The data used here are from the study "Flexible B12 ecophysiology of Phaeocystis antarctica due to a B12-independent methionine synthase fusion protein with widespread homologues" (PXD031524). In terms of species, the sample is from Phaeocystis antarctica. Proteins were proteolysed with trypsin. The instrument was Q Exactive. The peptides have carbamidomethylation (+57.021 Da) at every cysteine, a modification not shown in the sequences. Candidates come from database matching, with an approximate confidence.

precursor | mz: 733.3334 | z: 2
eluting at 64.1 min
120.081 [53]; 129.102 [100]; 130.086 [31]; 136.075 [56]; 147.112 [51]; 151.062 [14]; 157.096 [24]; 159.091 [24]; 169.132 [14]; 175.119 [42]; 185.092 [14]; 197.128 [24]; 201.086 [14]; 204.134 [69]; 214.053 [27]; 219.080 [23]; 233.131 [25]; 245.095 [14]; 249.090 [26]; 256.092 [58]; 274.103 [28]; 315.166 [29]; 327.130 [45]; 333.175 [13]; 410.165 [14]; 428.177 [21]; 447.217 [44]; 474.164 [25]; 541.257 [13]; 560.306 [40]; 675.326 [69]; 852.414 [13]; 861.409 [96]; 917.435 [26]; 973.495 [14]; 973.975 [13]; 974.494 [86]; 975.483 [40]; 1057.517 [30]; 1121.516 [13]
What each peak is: y1-H2O (129.102); y1-NH3 (130.086); y1 (147.112); imm. W (159.091); y2 (204.134); AM(+15.99) internal (219.080); b3-H2O (256.092); b3 (274.103); y3-H2O (315.166); b4-H2O (327.130); y3 (333.175); b5-CH4SO (428.177); y4 (447.217); b5-H2O (474.164); b6-CH4SO (541.257); y5 (560.306); y6 (675.326); y7 (861.409); y8 (974.494); y9 (1121.516)
Likeliest peptide: DGTAM(+15.99)LWDLNEGK (prob. 0.99)
Formula: C62H96N16O23S
Share of listed intensity explained: 64%
Backbone bonds with an ion: 10 of 12
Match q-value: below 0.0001
Species: Phaeocystis antarctica
Precursor neutral mass: 1464.652 Da
Order not fixed by the main ion series: D1-T3